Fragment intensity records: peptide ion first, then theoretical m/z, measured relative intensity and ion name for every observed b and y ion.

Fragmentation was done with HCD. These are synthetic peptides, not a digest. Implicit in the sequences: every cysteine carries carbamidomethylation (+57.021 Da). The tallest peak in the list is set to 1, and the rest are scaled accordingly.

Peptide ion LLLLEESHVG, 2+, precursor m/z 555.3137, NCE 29
996.536 → 0.07 [y9+]
883.452 → 0.66 [y8+]
770.368 → 0.49 [y7+]
657.284 → 0.43 [y6+]
528.241 → 0.11 [y5+]
498.772 → 0.02 [y9++]
468.263 → 0.01 [b8++]
453.344 → 0.02 [b4+]
442.230 → 0.10 [y8++]
399.199 → 0.10 [y4+]
385.688 → 0.03 [y7++]
340.259 → 0.31 [b3+]
312.167 → 0.11 [y3+]
227.175 → 1.00 [b2+]
175.108 → 0.02 [y2+]

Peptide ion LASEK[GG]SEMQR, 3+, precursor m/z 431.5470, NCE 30
1021.473 → 0.05 [y7+]
892.431 → 0.26 [y6+]
650.293 → 1.00 [y5+]
590.275 → 0.13 [y9++]
563.261 → 0.32 [y4+]
554.756 → 0.19 [y8++]
511.240 → 0.04 [y7++]
446.719 → 0.25 [y6++]
434.218 → 0.46 [y3+]
303.178 → 0.19 [y2+]
272.160 → 0.02 [b3+]
185.128 → 0.28 [b2+]
175.119 → 0.17 [y1+]

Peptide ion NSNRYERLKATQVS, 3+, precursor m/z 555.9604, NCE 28
780.916 → 0.17 [b13++]
731.381 → 1.00 [b12++]
667.352 → 0.11 [b11++]
616.828 → 0.11 [b10++]
205.118 → 0.22 [y2+]
106.050 → 0.11 [y1+]

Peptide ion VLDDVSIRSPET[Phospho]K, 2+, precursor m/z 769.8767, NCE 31
1326.594 → 0.17 [y11+]
1211.627 → 1.00 [b11+]
1096.540 → 0.12 [y9+]
997.471 → 0.33 [y8+]
985.531 → 0.42 [b9+]
910.439 → 0.09 [y7+]
898.499 → 0.40 [b8+]
641.254 → 0.14 [y5+]
606.287 → 0.13 [y10++]
542.282 → 0.15 [b5+]
443.214 → 0.89 [b4+]
328.187 → 0.23 [b3+]
213.160 → 0.71 [b2+]
147.113 → 0.28 [y1+]

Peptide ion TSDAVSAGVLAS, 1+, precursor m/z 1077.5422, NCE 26
972.500 → 0.32 [b11+]
901.463 → 0.53 [b10+]
788.378 → 1.00 [b9+]
703.398 → 0.02 [y8+]
689.310 → 0.69 [b8+]
632.289 → 0.24 [b7+]
604.330 → 0.27 [y7+]
561.251 → 0.12 [b6+]
517.298 → 0.11 [y6+]
474.219 → 0.36 [b5+]
375.151 → 0.24 [b4+]
304.114 → 0.06 [b3+]
290.171 → 0.06 [y3+]

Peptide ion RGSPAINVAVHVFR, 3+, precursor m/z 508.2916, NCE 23
728.420 → 1.00 [y6+]
696.379 → 1.00 [b7+]
657.383 → 1.00 [y5+]
582.336 → 0.50 [b6+]
558.315 → 1.00 [y4+]
469.252 → 1.00 [b5+]
433.746 → 0.50 [b9++]
398.227 → 1.00 [b8++]

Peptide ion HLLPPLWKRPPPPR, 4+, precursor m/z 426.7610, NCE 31
670.901 → 0.09 [y11++]
622.375 → 0.36 [y10++]
573.848 → 0.35 [y9++]
563.330 → 0.17 [y5+]
517.306 → 1.00 [y8++]
466.277 → 0.02 [y4+]
461.287 → 0.28 [b4+]
447.603 → 0.15 [y11+++]
424.267 → 0.23 [y7++]
415.252 → 0.03 [y10+++]
369.224 → 0.03 [y3+]
364.234 → 0.41 [b3+]
360.219 → 0.04 [y6++]
345.207 → 0.03 [y8+++]
282.169 → 0.02 [y5++]
279.674 → 0.04 [b5++]
272.172 → 0.02 [y2+]
251.150 → 0.14 [b2+]
231.147 → 0.11 [b4++]
175.119 → 0.04 [y1+]

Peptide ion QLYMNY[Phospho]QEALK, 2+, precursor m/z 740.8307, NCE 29
1239.512 → 0.62 [y9+]
1076.448 → 0.73 [y8+]
945.408 → 1.00 [y7+]
831.365 → 0.34 [y6+]
620.259 → 0.16 [y9++]
588.335 → 0.09 [y5+]
538.728 → 0.31 [y8++]
460.277 → 0.12 [y4+]
405.213 → 0.31 [b3+]
331.234 → 0.18 [y3+]
260.197 → 0.17 [y2+]
242.150 → 0.38 [b2+]
147.113 → 0.26 [y1+]

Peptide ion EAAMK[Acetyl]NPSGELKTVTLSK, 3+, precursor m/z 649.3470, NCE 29
1373.763 → 0.04 [y13+]
1259.721 → 0.19 [y12+]
1162.668 → 0.04 [y11+]
1075.636 → 0.06 [y10+]
1018.614 → 0.01 [y9+]
889.572 → 0.05 [y8+]
873.477 → 0.22 [y16++]
837.958 → 0.24 [y15++]
776.488 → 0.07 [y7+]
772.438 → 0.65 [y14++]
687.385 → 0.82 [y13++]
648.393 → 0.12 [y6+]
630.364 → 1.00 [y12++]
581.838 → 0.08 [y11++]
547.345 → 0.03 [y5+]
538.322 → 0.06 [y10++]
448.277 → 0.07 [y4+]
445.289 → 0.03 [y8++]
403.165 → 0.01 [b4+]
347.229 → 0.05 [y3+]
272.124 → 0.14 [b3+]
234.145 → 0.14 [y2+]
201.087 → 0.19 [b2+]
147.113 → 0.08 [y1+]

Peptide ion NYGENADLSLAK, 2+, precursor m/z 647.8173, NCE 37
1017.521 → 0.98 [y10+]
960.500 → 0.15 [y9+]
831.457 → 0.47 [y8+]
717.414 → 0.35 [y7+]
646.377 → 0.52 [y6+]
531.350 → 0.82 [y5+]
464.178 → 0.07 [b4+]
418.266 → 1.00 [y4+]
335.135 → 0.24 [b3+]
331.234 → 0.47 [y3+]
278.114 → 0.81 [b2+]
218.150 → 0.97 [y2+]
147.113 → 0.69 [y1+]

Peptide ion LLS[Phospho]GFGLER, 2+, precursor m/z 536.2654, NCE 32
845.355 → 1.00 [y7+]
678.357 → 0.89 [y6+]
621.336 → 0.25 [y5+]
479.723 → 0.11 [y8++]
474.267 → 0.83 [y4+]
394.174 → 0.16 [b3+]
311.171 → 0.07 [y5++]
304.162 → 0.14 [y2+]
227.175 → 0.48 [b2+]
175.119 → 0.48 [y1+]